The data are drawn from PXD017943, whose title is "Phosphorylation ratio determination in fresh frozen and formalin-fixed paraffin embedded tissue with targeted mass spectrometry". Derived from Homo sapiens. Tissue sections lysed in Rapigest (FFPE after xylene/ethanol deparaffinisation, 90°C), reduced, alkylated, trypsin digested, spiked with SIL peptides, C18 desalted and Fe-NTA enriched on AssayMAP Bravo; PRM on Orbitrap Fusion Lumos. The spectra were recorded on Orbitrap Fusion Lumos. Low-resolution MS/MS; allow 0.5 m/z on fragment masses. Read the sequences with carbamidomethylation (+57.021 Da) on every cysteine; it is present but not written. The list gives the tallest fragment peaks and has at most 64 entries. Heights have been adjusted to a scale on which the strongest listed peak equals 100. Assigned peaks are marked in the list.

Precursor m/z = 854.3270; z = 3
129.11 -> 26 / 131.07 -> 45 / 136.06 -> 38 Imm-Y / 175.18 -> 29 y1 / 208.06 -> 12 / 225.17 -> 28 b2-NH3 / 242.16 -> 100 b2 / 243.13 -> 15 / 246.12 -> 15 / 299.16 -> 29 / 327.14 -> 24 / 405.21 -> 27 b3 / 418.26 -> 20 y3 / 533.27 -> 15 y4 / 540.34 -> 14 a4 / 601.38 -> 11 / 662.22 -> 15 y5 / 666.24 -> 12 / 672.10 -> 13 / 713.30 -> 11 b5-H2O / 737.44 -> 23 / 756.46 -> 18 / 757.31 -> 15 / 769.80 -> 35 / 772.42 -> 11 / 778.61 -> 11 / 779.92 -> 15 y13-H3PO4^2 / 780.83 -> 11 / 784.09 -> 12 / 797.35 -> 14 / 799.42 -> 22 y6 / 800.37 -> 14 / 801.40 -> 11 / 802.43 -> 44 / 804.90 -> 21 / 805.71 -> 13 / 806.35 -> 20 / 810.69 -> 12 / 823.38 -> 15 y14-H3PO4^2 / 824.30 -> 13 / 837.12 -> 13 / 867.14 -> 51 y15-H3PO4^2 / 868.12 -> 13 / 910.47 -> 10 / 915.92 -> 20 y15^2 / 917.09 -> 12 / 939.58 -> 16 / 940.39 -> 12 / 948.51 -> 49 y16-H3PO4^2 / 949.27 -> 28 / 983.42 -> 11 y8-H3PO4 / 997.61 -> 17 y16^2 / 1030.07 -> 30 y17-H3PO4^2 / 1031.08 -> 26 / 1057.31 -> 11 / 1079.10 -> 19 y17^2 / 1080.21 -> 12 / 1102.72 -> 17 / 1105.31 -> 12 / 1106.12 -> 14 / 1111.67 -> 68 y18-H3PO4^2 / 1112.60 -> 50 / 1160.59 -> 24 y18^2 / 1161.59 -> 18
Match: LQYYYSSSEDEDS[+79.9663]DHEDKDR [probable] or LQYYYSSS[+79.9663]EDEDSDHEDKDR [unlikely]
The site of the modification is ambiguous.
Modifications: phosphorylation on S13
Calculated monoisotopic mass: 2559.9551 Da
Matched intensity: 45%
Protein match: Phosducin-like protein (PDCL, Q13371)